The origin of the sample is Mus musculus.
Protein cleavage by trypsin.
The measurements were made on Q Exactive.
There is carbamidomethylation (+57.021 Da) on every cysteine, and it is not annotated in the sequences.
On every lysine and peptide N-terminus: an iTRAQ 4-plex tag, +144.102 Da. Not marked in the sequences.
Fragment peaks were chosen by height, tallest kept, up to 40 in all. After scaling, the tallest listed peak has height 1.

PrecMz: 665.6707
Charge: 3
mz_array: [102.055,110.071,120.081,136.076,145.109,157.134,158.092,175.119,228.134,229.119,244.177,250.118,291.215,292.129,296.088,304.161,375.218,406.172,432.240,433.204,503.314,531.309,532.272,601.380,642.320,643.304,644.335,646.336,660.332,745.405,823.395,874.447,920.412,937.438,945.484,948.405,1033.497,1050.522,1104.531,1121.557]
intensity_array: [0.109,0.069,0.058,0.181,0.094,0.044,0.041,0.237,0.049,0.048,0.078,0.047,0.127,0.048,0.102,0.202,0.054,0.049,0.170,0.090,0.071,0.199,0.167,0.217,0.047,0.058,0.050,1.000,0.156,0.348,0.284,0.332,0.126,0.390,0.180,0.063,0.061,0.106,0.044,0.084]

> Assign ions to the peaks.
y1 175.119
y2 304.161
y3 433.204
y4 532.272
y5 660.332
y6 823.395
y7 937.438
y8 1050.522
y9 1121.557
b1 244.177
b2 375.218
b3 432.240
b4 531.309
b5 646.336
b6 745.405
b7 874.447
b8 945.484
y1-NH3 158.092
y5-H2O 642.320
y5-NH3 643.304
y7-NH3 920.412
y8-NH3 1033.497
y9-NH3 1104.531
a4 503.314
int(LN) 228.134
int(VE) 229.119
int(YQ) 292.129
int(NYQ) 406.172
imm. E 102.055
imm. Y 136.076
tag ion 145.109

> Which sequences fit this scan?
{"VMGVDVEALNYQVEER": "99%"}

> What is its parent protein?
RIB43A-like with coiled-coils protein 1 (Ribc1, Q9D0B8), residues 37 to 52.